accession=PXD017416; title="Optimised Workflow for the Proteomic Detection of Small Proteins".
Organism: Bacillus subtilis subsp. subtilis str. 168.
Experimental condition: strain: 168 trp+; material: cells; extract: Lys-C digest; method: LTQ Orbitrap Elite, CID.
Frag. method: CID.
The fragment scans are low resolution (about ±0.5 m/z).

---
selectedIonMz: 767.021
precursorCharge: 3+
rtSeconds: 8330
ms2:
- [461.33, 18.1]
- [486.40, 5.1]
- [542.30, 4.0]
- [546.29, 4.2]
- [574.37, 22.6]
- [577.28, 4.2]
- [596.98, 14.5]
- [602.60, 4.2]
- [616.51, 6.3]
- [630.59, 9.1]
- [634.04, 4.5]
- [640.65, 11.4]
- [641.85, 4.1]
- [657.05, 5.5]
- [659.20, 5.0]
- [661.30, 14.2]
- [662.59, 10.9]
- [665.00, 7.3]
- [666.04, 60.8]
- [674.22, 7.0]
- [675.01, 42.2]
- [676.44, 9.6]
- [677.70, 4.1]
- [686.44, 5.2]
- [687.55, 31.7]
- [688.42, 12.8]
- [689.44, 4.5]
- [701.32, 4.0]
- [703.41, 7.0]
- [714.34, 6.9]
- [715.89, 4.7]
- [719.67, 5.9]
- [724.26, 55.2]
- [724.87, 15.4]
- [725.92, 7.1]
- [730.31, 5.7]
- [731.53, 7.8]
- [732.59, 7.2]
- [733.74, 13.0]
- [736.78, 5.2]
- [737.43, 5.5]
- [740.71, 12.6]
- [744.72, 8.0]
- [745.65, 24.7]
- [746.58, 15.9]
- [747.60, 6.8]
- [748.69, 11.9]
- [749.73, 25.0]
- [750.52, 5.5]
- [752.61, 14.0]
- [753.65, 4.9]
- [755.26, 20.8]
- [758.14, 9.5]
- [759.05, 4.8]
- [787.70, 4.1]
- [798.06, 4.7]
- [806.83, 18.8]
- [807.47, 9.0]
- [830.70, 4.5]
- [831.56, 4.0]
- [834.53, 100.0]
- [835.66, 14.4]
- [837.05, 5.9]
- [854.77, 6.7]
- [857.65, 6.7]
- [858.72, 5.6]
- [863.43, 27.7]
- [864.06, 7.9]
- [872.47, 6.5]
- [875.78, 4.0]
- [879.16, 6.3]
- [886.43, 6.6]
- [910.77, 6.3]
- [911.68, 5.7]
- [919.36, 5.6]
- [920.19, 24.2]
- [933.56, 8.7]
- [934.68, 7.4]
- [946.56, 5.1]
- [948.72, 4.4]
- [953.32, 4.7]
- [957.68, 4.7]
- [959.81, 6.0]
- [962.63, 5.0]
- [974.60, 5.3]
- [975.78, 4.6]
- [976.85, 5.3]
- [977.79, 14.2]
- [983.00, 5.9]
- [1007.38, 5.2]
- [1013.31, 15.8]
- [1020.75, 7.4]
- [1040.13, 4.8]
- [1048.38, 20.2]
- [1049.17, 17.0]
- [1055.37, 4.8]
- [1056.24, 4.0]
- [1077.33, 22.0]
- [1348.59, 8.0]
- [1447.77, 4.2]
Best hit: [Carbamidomethyl]-YDGGHDFDLDSSVFLLDAAGK
ID confidence: favoured, 70%
Alternatives: YDGGH[Carbamidomethyl]DFDLDSSVFLLDAAGK - outside chance, 5%
Positional isomers that this scan does not fully resolve.
Fragment assignments (best match):
834.53 y8
724.26 b13-18^2+
675.01 b12-18^2+
687.55 y7
863.43 b15^2+
920.19 b16^2+
574.37 y6
1077.33 b20^2+ or b9
1048.38 b19^2+
806.83 b14^2+
461.33 y5
1013.31 b18^2+
596.98 b10^2+
835.66 y8 13C
977.79 b17^2+
733.74 b13^2+
688.42 y7 13C
640.65 b11^2+
933.56 y9
1348.59 b12-18
1020.75 y10